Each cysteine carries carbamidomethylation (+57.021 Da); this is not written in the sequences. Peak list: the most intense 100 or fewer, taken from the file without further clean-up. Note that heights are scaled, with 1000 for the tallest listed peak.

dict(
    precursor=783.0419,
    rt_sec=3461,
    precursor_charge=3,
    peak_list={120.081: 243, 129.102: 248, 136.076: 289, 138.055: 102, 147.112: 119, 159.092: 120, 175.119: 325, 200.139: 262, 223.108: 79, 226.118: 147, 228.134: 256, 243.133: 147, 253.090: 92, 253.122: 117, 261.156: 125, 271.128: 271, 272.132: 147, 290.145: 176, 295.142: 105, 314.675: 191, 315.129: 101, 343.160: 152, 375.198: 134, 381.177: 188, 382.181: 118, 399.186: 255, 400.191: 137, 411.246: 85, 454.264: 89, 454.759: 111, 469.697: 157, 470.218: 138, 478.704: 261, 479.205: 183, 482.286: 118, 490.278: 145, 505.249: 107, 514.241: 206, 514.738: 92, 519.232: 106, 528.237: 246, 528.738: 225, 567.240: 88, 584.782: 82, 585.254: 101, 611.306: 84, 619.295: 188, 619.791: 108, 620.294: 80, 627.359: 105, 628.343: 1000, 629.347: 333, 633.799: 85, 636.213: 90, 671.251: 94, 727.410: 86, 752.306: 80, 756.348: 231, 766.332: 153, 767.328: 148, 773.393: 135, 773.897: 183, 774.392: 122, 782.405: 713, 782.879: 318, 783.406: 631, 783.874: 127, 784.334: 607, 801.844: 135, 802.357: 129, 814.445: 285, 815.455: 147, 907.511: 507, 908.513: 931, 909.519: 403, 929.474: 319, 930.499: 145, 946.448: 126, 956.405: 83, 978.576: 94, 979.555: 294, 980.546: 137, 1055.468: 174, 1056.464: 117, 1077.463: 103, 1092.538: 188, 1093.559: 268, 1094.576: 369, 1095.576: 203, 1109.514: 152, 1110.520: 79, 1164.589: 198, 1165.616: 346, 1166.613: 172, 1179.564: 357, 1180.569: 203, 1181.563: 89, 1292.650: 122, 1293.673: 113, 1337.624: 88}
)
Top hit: EYHQGHFGVISYDSVPQIN[+0.9840]R
Confidence: 0.95
Competing matches: EYHQGHFGVISYDSVPQ[+0.9840]INR (prob. 0.05)
Mods: deamidation on N19 | Molecular formula: C105H151N29O33 | Monoisotopic mass: 2346.1029 Da | Precursor mass error: +0.4 ppm | Share of listed intensity explained: 37% | Cleavages seen: 11 of 19 | Source protein: Alpha-2-macroglobulin (LOC127362165, A0A8P4G730) | Organism: Dicentrarchus labrax | Neutral mass: 2346.104 Da | Order not fixed by the main ion series: E1-H6, F7-G8, P16-I18
Peak annotations (top candidate): [(175.119, "y1"), (290.145, "y2"), (628.343, "y5"), (314.675, "y5++"), (727.410, "y6"), (814.445, "y7"), (929.474, "y8"), (1092.538, "y9"), (1179.564, "y10"), (1292.650, "y11"), (752.306, "b6"), (956.405, "b8"), (478.704, "b8++"), (1055.468, "b9"), (528.237, "b9++"), (584.782, "b10++"), (611.306, "y5-NH3"), (469.697, "b8-H2O++"), (519.232, "b9-H2O++"), (619.295, "b11-H2O++"), (801.844, "b14-H2O++"), (802.357, "b14-NH3++"), (399.186, "int. DSVP"), (470.218, "int. QGHF"), (120.081, "immonium F"), (136.076, "immonium Y"), (400.191, "int. DSVP isotope"), (479.205, "b8++ isotope"), (528.738, "b9++ isotope"), (619.791, "b11-H2O++ isotope"), (620.294, "b11-H2O++ 2nd isotope"), (629.347, "y5 isotope"), (815.455, "y7 isotope"), (1056.464, "b9 isotope"), (1180.569, "y10 isotope"), (1181.563, "y10 2nd isotope")]

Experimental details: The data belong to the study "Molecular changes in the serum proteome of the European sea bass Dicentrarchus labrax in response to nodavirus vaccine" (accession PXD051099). This one is from Dicentrarchus labrax. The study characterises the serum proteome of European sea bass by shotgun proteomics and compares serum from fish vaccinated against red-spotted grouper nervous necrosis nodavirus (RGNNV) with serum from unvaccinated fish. Conditions of this sample: material: blood serum. The peptides result from digestion with trypsin. The data come from Orbitrap Exploris 480.